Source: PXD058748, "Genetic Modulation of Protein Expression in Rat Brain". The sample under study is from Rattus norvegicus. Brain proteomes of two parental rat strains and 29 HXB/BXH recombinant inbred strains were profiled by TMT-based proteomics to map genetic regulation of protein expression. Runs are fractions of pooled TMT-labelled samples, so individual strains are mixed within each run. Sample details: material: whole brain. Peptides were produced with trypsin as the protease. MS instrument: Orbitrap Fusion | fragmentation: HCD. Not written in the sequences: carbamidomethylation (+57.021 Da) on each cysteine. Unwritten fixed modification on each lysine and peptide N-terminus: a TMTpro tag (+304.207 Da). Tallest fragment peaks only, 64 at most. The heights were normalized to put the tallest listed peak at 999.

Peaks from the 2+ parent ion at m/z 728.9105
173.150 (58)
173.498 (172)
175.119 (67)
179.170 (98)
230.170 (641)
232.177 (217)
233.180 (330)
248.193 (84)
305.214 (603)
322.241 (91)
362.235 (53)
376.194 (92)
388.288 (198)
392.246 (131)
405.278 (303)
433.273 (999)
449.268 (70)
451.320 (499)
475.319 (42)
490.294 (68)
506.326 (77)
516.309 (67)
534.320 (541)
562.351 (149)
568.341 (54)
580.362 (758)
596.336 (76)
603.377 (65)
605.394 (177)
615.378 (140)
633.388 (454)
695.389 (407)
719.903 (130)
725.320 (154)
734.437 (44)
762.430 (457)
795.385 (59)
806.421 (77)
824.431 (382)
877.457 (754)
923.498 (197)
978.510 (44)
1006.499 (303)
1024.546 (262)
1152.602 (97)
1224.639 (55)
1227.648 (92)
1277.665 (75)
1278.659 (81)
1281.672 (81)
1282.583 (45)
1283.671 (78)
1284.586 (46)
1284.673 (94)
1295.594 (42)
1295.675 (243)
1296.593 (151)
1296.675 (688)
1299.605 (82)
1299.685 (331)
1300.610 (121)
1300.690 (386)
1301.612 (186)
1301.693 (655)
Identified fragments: y1 +K = 451.320 | y2 +E = 580.362 | y3 +D = 695.389 | y4 +E = 824.431 | y5 +V = 923.498 | y6 +T = 1024.546 | b1 +Q = 433.273 | b2 +T = 534.320 | b3 +V = 633.388 | b4 +E = 762.430 | b5 +D = 877.457 | b6 +E = 1006.499 | y2-H2O = 562.351 | y4-H2O = 806.421 | b2-H2O = 516.309 | b3-H2O = 615.378 | a1 = 405.278 | a2 = 506.326 | a3 = 605.394 | a4 = 734.437 | a6 = 978.510 | p-H2O++ = 719.903 | tag ion = 305.214
Possible identities: {"QTVEDEK": "99%"}
Elemental formula: C50[13C]14H107N11[15N]4O22
Calculated monoisotopic mass: 1455.8066 Da
Error: -0.1 ppm
Share of listed intensity explained: 55%
Taxon: Rattus norvegicus
Stretches of unproven order: none